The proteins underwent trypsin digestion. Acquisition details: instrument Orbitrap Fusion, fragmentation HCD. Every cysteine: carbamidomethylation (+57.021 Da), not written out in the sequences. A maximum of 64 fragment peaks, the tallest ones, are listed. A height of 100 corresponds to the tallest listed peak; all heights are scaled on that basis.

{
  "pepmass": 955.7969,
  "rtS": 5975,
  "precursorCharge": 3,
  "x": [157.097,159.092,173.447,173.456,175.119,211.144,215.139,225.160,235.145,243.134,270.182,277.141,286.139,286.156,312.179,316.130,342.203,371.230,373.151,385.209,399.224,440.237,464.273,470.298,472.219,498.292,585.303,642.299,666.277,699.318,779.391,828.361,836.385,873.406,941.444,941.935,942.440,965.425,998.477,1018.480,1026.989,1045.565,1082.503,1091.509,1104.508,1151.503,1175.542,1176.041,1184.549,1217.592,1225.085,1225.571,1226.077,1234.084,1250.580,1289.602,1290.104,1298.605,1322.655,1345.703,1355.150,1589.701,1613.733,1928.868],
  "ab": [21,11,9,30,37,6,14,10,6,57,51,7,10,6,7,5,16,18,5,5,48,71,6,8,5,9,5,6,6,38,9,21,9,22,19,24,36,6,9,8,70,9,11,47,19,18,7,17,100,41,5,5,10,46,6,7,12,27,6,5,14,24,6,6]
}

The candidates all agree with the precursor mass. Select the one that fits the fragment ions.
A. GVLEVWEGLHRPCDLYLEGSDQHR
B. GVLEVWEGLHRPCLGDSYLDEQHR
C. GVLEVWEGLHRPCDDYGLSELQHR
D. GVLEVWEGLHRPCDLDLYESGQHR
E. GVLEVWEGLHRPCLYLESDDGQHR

Select A (GVLEVWEGLHRPCDLYLEGSDQHR). The number of matched b and y ions is 23 for A, 17 for B, 18 for C, 19 for D and 17 for E.

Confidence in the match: firm, 99%
Labelled peaks: 157.097 -> b2 | 159.092 -> imm. W | 175.119 -> y1 | 215.139 -> LE-CO internal | 243.134 -> LE internal | 270.182 -> b3 | 286.156 -> VW internal | 312.179 -> y2 | 316.130 -> WE internal | 342.203 -> VLE internal | 371.230 -> a4 | 373.151 -> WEG internal | 399.224 -> b4 | 440.237 -> y3 | 464.273 -> GLHR internal | 470.298 -> a5 | 472.219 -> VWEG internal | 498.292 -> b5 | 642.299 -> y5 | 699.318 -> y6 | 828.361 -> y7 | 873.406 -> y14 2+ | 941.444 -> y8 | 941.935 -> y15 2+ | 942.440 -> y15 2+ isotope | 998.477 -> y16 2+ | 1018.480 -> y17-NH3 2+ | 1026.989 -> y17 2+ | 1082.503 -> y18-H2O 2+ | 1091.509 -> y18 2+ | 1104.508 -> y9 | 1175.542 -> y19-H2O 2+ | 1176.041 -> y19-NH3 2+ | 1184.549 -> y19 2+ | 1217.592 -> y10 | 1225.085 -> y20-H2O 2+ | 1225.571 -> y20-NH3 2+ | 1226.077 -> y20-NH3 2+ isotope | 1234.084 -> y20 2+ | 1289.602 -> y21-H2O 2+ | 1290.104 -> y21-NH3 2+ | 1298.605 -> y21 2+ | 1355.150 -> y22 2+ | 1589.701 -> y13